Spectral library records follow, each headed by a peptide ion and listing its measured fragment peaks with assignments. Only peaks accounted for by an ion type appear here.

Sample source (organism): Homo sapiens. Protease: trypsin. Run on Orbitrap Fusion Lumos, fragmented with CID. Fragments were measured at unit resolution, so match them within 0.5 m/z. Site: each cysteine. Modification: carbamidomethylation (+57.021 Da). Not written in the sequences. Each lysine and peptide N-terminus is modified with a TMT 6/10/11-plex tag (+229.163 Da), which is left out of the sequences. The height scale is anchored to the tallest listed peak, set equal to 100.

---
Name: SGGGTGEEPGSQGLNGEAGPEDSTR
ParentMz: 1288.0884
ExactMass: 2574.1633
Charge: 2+
peaks:
  - {mz: 478.3, relInt: 14, assignment: "y4"}
  - {mz: 488.5, relInt: 5, assignment: "b4"}
  - {mz: 589.4, relInt: 7, assignment: "b5"}
  - {mz: 646.3, relInt: 5, assignment: "b6"}
  - {mz: 704.4, relInt: 9, assignment: "y6"}
  - {mz: 747.3, relInt: 11, assignment: "a7"}
  - {mz: 761.4, relInt: 18, assignment: "y7"}
  - {mz: 762.4, relInt: 11, assignment: "y7 M+1"}
  - {mz: 775.3, relInt: 43, assignment: "b7"}
  - {mz: 776.4, relInt: 22, assignment: "b7 M+1"}
  - {mz: 832.4, relInt: 32, assignment: "y8"}
  - {mz: 833.3, relInt: 18, assignment: "y8 M+1"}
  - {mz: 876.5, relInt: 22, assignment: "a8"}
  - {mz: 886.5, relInt: 5, assignment: "b8-H2O"}
  - {mz: 904.5, relInt: 100, assignment: "b8"}
  - {mz: 905.4, relInt: 43, assignment: "b8 M+1"}
  - {mz: 1018.4, relInt: 13, assignment: "y10"}
  - {mz: 1132.4, relInt: 10, assignment: "y11"}
  - {mz: 1145.6, relInt: 8, assignment: "b11"}
  - {mz: 1255.7, relInt: 7, assignment: "b12-H2O"}
  - {mz: 1302.7, relInt: 10, assignment: "y13"}
  - {mz: 1415.7, relInt: 6, assignment: "a14"}
  - {mz: 1443.7, relInt: 5, assignment: "b14"}
  - {mz: 1539.7, relInt: 5, assignment: "b15-H2O"}
  - {mz: 1557.7, relInt: 10, assignment: "b15"}
  - {mz: 1558.8, relInt: 11, assignment: "b15 M+1"}
  - {mz: 1654.8, relInt: 11, assignment: "y17-NH3"}
  - {mz: 1671.8, relInt: 41, assignment: "y17"}
  - {mz: 1814.9, relInt: 7, assignment: "b18"}
Posterior probability: 99%

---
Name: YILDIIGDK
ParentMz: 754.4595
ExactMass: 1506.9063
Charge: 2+
peaks:
  - {mz: 376.2, relInt: 64, assignment: "y1"}
  - {mz: 393.2, relInt: 12, assignment: "b1"}
  - {mz: 491.2, relInt: 16, assignment: "y2"}
  - {mz: 506.3, relInt: 28, assignment: "b2"}
  - {mz: 548.3, relInt: 57, assignment: "y3"}
  - {mz: 619.3, relInt: 17, assignment: "b3"}
  - {mz: 661.4, relInt: 35, assignment: "y4"}
  - {mz: 734.4, relInt: 100, assignment: "b4"}
  - {mz: 735.4, relInt: 6, assignment: "b4 M+1"}
  - {mz: 745.4, relInt: 93, assignment: "precursor-H2O 2+"}
  - {mz: 774.5, relInt: 66, assignment: "y5"}
  - {mz: 775.3, relInt: 8, assignment: "y5 M+1"}
  - {mz: 847.5, relInt: 28, assignment: "b5"}
  - {mz: 889.5, relInt: 33, assignment: "y6"}
  - {mz: 960.6, relInt: 43, assignment: "b6"}
  - {mz: 1002.6, relInt: 40, assignment: "y7"}
  - {mz: 1115.7, relInt: 23, assignment: "y8"}
  - {mz: 1132.7, relInt: 71, assignment: "b8"}
Posterior probability: 99%